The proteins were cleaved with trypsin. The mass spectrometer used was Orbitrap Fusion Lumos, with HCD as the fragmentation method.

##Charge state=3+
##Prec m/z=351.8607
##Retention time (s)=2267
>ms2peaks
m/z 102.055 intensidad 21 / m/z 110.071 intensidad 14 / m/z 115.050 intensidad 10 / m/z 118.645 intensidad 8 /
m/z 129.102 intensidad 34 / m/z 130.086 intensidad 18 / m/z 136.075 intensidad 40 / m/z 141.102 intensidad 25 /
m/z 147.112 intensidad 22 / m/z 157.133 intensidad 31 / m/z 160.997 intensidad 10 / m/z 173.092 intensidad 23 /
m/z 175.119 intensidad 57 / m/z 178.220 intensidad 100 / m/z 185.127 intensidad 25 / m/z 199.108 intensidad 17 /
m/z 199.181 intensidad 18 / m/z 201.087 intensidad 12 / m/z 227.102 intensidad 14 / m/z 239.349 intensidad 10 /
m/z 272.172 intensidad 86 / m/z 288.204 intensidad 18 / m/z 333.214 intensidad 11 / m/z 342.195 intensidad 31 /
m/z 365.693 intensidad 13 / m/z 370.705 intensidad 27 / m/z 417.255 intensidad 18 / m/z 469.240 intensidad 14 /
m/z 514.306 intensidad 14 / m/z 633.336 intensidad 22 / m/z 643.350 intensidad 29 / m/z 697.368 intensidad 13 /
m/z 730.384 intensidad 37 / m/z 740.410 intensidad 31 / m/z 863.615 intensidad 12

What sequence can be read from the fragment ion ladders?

The 3+ precursor at m/z 351.8607 corresponds to a neutral mass of 1052.560 Da.

Reading the y ions from the C-terminus, with water plus a proton (19.018) as the start:
y1 175.119: +156.101 = R
y2 272.172: +97.053 = P
y(n) 514.306: +242.134 = a gap that fits E + L/I, or K + N (order open)
y(n) 643.350: +129.044 = E
y(n) 740.410: +97.060 = P
From the final y ion to the full peptide (MH+): 313.16 = an unassigned stretch

From these steps alone: [313.16]PE[242.134]PR.

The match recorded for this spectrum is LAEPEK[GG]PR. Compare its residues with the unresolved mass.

LAE weighs 313.164, for the gap of 313.16.
K[GG] weighs 242.138, for the gap of 242.134.
Total: 1052.561 Da calculated, 1052.560 Da from the precursor.

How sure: 0.99
Assignments:
272.172 → y2
175.119 → y1
157.133 → a2
740.410 → y5
643.350 → y4
370.705 → y5^2
185.127 → b2
102.055 → imm E
514.306 → y3
469.240 → int. PEK[GG]